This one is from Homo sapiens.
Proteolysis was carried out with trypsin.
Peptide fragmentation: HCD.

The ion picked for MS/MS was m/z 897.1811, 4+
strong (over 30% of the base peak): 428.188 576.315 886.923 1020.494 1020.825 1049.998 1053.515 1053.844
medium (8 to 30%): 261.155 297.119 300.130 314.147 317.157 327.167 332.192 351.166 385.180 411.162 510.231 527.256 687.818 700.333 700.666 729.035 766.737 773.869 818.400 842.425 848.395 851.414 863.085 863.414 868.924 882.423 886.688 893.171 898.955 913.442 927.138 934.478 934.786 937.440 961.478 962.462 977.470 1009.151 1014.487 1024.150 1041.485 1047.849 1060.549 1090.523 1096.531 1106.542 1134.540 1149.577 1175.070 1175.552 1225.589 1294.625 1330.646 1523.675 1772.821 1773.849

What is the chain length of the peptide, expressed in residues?
Its length is 31 residues.

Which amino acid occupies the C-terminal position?
K, lysine.

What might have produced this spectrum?
1. [Carbamyl]-AANQVEETLHTHLPQTPETNFRDSSYPFANK	almost certain

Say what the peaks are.
261.16	y2
332.19	y3
576.32	y5
913.44	y8
773.87	y13 2+
1772.82	y15
886.92	y15 2+
937.44	y16 2+
1050.00	y18 2+
700.33	y18 3+
1106.54	y19 2+
1175.07	y20 2+
1225.59	y21 2+
863.09	y22 3+
977.47	y25 3+
1053.52	y27 3+
300.13	b3
428.19	b4
527.26	b5
687.82	b12 2+
1020.49	b18 2+
1041.49	y18-NH3 2+
411.16	b4-NH3
510.23	b5-NH3
848.40	b15-NH3 2+
314.15	int. ANQ
327.17	int. PQT
700.67	y18 3+ iso1
863.41	y22 3+ iso1
1053.84	y27 3+ iso1

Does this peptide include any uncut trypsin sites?
Total missed: 1 (after R22).

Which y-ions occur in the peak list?
y2, y3, y5, y8, y13, y15, y16, y18, y19, y20, y21, y22, y25 and y27.

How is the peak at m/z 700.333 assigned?
m/z 700.333, ion y18 3+, the last 18 residues (PQTPETNFRDSSYPFANK), charge 3+.